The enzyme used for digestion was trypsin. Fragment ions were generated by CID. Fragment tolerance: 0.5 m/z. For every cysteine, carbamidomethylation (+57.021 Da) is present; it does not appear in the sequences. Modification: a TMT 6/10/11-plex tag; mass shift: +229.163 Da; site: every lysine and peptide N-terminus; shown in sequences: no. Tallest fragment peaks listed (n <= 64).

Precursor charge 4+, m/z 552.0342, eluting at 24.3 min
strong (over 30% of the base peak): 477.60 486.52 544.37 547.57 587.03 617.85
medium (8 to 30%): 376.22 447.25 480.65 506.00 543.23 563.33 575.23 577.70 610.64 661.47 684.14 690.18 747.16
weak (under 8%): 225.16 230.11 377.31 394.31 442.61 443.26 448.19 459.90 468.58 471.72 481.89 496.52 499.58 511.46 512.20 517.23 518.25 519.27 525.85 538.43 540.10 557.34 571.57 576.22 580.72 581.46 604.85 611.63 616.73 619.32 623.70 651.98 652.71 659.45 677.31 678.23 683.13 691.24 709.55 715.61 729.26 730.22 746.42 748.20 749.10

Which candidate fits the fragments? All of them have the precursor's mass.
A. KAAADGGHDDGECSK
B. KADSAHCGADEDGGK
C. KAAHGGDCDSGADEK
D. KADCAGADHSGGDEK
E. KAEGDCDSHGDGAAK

(E)
Matches (b and y ions) = 8 for A, 5 for B, 9 for C, 5 for D and 21 for E.

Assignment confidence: secure, 99%
Ion assignments:
m/z 376.22: y1+
m/z 377.31: y1+ 13C
m/z 442.61: y7++
m/z 447.25: y2+
m/z 448.19: y2+ 13C
m/z 480.65: b5++
m/z 486.52: y8++
m/z 506.00: b10+++
m/z 518.25: y3+
m/z 519.27: y3+ 13C
m/z 547.57: prec-H2O++++
m/z 563.33: b12+++
m/z 575.23: y4+
m/z 576.22: y4+ 13C
m/z 587.03: b13+++
m/z 610.64: b14+++
m/z 617.85: b7++
m/z 623.70: y10++
m/z 661.47: b8++
m/z 690.18: y5+
m/z 691.24: y5+ 13C
m/z 729.26: y6-H2O+
m/z 747.16: y6+
m/z 748.20: y6+ 13C